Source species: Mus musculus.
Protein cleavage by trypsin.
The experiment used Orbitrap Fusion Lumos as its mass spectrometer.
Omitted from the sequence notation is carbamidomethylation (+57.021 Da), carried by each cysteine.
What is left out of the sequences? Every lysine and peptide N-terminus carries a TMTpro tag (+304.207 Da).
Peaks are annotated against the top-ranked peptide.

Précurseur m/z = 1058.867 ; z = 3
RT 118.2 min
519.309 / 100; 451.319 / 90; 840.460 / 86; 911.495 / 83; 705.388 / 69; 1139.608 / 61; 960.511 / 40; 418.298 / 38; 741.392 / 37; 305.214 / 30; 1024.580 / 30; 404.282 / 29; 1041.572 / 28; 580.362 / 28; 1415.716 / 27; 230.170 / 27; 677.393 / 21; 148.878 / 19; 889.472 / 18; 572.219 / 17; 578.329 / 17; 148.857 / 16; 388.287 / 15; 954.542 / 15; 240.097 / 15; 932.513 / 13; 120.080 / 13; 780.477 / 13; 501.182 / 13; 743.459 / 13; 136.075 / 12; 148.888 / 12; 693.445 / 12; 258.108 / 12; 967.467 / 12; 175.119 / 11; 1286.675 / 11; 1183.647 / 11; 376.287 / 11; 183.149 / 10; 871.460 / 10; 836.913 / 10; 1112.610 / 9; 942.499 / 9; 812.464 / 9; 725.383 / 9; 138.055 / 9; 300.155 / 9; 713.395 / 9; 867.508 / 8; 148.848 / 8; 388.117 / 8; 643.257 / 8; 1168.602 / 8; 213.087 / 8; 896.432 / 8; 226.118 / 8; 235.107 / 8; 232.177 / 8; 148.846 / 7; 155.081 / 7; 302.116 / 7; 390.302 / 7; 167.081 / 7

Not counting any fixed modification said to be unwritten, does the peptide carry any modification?
Yes; oxidation on M12.

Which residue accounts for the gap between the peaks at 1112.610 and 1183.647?
Difference 71.037, in line with alanine (A) (residue mass 71.037).

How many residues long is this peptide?
It has 23 residues.

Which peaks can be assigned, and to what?
mz,ion
451.319,y1+ +K
580.362,y2+ +E
693.445,y3+ +L
780.477,y4+ +S
867.508,y5+ +S
954.542,y6+ +S
1041.572,y7+ +S
1112.610,y8+ +A
1183.647,y9+ +A
418.298,b1+ +L
578.329,b2+ +C
741.392,b3+ +Y
840.460,b4+ +V
911.495,b5+ +A
1024.580,b6+ +L
1139.608,b7+ +D
1286.675,b8+ +F
1415.716,b9+ +E
390.302,a1+
713.395,a3+
812.464,a4+
240.097,int EQ-H2O
258.108,int EQ
300.155,int ALD
120.080,F immonium
136.075,Y immonium
305.214,intact tag

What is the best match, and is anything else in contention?
LCYVALDFEQEM[+15.9949]ATAASSSSLEK (confidence 99%)

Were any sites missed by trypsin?
Missed cleavages: none.

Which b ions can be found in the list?
b1, b2, b3, b4, b5, b6, b7, b8 and b9.

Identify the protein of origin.
Actin, cytoplasmic 2 (Actg1, P63260), residues 216 to 238; it is shared, with other genes numbering 1.

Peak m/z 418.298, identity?
The signal at m/z 418.298 is annotated b1+: the first residue (L), charge 1+.